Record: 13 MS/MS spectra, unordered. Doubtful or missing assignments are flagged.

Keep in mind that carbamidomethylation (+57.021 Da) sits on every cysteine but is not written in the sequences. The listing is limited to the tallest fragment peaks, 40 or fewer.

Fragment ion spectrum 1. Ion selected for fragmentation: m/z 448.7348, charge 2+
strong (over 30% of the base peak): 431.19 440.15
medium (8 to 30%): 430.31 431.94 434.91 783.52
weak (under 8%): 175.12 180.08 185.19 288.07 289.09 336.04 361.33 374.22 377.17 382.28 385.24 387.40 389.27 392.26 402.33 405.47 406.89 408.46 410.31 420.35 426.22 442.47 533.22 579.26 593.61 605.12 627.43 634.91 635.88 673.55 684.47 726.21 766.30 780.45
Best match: LVGLT(+79.97)GTR - 35% or LVGLTGT(+79.97)R - 25%
The fragments leave the site open.
Ion assignments (best match):
y1: 175.12
a2: 185.19
parent-H2O^2: 440.15
y5: 627.43
y6: 684.47
y7: 783.52

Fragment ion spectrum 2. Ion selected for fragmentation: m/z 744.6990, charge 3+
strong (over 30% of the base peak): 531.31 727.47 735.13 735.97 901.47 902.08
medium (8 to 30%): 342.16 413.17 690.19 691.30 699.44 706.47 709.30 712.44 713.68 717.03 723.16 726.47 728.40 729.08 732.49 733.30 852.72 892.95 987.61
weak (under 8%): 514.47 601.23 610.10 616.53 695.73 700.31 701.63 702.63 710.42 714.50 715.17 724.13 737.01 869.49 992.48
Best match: unknown

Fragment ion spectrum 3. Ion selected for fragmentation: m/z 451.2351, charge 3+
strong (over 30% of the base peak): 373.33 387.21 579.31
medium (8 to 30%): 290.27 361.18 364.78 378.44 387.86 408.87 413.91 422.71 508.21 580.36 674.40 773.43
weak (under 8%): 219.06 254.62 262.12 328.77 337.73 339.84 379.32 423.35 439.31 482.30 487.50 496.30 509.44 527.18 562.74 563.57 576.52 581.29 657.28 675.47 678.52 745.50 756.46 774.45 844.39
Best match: no reliable match

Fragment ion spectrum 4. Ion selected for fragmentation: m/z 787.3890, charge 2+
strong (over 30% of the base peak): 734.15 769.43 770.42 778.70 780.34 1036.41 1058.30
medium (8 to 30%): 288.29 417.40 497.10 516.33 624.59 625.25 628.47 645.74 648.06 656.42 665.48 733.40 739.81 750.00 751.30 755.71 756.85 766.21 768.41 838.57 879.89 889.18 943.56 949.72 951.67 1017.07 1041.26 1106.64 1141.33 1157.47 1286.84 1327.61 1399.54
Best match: unassigned

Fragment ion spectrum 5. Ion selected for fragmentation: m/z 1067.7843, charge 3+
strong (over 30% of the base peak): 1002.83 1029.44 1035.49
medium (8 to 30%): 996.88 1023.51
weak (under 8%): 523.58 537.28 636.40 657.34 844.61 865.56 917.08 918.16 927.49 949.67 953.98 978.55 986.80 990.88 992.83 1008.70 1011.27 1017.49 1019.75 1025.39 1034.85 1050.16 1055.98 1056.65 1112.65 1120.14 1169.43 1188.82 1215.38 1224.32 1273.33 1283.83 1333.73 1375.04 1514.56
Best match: not identified

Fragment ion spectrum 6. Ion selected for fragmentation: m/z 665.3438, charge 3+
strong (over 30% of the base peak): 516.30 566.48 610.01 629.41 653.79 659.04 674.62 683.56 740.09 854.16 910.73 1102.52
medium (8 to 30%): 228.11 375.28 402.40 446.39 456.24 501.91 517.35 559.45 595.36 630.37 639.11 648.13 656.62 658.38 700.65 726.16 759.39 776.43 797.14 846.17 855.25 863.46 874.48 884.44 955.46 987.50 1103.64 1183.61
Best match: unassigned

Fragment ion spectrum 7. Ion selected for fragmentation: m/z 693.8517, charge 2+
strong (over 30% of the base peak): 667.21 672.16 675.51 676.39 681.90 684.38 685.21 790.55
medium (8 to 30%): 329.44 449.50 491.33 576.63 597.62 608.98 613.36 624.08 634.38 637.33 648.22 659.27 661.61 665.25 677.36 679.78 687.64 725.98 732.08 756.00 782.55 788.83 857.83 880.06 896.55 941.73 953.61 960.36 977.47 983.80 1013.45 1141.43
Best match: not identified

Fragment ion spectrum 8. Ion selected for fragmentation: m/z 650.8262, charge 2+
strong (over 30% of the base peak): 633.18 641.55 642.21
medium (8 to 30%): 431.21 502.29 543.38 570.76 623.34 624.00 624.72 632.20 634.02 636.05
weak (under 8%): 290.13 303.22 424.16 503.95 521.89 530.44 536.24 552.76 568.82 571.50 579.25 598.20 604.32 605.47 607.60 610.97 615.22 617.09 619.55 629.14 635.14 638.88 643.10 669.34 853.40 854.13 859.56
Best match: no reliable match

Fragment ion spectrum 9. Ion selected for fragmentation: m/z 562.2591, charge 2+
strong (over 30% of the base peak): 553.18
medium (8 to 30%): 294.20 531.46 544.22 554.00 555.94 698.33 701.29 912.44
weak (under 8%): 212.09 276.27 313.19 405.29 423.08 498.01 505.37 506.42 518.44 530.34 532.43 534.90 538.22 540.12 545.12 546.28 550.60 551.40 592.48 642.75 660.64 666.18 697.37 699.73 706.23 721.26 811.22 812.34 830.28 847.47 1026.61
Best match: LYT(+79.97)DLSGFK - 90%
Chemical formula: C49H75N10O18P; Precursor mass error: +3.4 ppm
Ion assignments:
y2: 294.20
parent-H2O^2: 553.18
y7: 847.47
y8-H3PO4: 912.44

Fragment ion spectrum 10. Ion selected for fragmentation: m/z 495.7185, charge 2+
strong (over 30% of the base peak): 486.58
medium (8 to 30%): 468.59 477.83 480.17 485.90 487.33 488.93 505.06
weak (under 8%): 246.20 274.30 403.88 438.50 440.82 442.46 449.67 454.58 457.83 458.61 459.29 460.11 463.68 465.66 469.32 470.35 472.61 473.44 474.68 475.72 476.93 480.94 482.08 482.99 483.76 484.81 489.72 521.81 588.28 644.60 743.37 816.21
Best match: ESVSS(+79.97)FVR - 55% or ESVS(+79.97)SFVR - 20% or ES(+79.97)VSSFVR - 20%
The fragments leave the site open.
Organism: Homo sapiens
Ion assignments (best match):
y2: 274.30
parent-H2O^2: 486.58
y4: 588.28
b7: 816.21

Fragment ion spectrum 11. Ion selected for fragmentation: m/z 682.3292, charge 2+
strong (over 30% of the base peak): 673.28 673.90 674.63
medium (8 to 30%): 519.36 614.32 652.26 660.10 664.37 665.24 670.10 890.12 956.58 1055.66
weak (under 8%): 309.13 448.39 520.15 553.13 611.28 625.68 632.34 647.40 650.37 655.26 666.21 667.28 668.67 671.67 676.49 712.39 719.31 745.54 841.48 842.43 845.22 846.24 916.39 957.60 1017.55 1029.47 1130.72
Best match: not identified

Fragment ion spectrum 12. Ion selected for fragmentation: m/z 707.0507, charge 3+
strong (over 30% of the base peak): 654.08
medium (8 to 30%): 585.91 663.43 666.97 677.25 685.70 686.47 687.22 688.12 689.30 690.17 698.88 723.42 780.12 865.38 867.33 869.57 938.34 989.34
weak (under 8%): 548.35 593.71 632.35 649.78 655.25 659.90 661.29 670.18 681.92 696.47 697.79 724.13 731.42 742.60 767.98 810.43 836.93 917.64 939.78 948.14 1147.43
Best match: no peptide assigned

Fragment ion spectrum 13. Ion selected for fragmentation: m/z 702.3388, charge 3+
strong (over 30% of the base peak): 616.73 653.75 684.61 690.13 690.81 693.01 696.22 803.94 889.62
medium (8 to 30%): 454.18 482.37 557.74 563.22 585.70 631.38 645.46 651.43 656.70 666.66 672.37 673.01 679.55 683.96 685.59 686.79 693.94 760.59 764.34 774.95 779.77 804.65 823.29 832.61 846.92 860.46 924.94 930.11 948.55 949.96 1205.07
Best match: no reliable match

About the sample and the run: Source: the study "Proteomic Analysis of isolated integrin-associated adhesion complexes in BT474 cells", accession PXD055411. The sample was prepared from Homo sapiens. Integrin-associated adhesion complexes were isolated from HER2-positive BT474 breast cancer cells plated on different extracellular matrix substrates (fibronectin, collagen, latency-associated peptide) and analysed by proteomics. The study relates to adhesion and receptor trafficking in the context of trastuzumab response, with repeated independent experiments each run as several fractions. Isolated adhesion complexes digested to peptides; nanoACQUITY UPLC with 0.1% formic acid/acetonitrile gradient, LTQ-Orbitrap XL, Orbitrap MS at 30,000 resolution, top-12 ion trap MS/MS, dynamic exclusion. MS2 resolution: low (0.5 m/z tolerance).